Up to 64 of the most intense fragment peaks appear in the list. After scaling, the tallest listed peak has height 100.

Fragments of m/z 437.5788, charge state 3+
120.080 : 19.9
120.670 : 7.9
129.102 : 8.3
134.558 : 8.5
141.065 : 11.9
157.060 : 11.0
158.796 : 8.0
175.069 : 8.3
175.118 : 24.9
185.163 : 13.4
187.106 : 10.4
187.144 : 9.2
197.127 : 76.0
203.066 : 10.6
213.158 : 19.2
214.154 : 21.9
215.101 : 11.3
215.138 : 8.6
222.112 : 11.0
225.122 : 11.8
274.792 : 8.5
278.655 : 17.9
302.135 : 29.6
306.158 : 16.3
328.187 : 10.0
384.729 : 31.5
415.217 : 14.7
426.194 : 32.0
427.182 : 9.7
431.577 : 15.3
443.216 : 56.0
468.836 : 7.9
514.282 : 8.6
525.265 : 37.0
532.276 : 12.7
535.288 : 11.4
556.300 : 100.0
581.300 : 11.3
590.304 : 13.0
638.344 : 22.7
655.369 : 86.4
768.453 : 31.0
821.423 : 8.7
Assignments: 175.069 = internal SD-CO | 175.118 = y1 | 185.163 = internal VL-CO | 187.106 = internal DV-CO | 203.066 = internal SD | 213.158 = internal VL | 214.154 = a2 | 215.101 = internal DV | 222.112 = y3++ | 225.122 = b2-NH3 | 278.655 = y4++ | 302.135 = internal SDV | 306.158 = y2 | 328.187 = y5++ | 384.729 = y6++ | 415.217 = internal LSDV | 426.194 = b4-H2O | 427.182 = b4-NH3 | 431.577 = p-H2O+++ | 443.216 = y3 | 525.265 = b5-H2O | 535.288 = y9++ | 556.300 = y4 | 638.344 = b6-H2O | 655.369 = y5 | 768.453 = y6
Peptide call: QLSDVLVLHMR (prob. 0.99)
Modified residues: none
Monoisotopic mass: 1309.7176 Da
Precursor mass error: -2.3 ppm
Backbone bonds with an ion: 7 of 10
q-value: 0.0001
From protein: DNA replication licensing factor mcm-6 (mcm-6, P34647)

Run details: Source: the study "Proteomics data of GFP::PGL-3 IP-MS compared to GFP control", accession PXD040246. In terms of species, the sample is from Caenorhabditis elegans. Experimental condition: material: embryos; treatment: heat stress (26 °C); extract: GFP-Trap immunoprecipitation. Proteolytic enzyme: trypsin. The mass spectrometer used was Orbitrap Exploris 480, with HCD as the fragmentation method.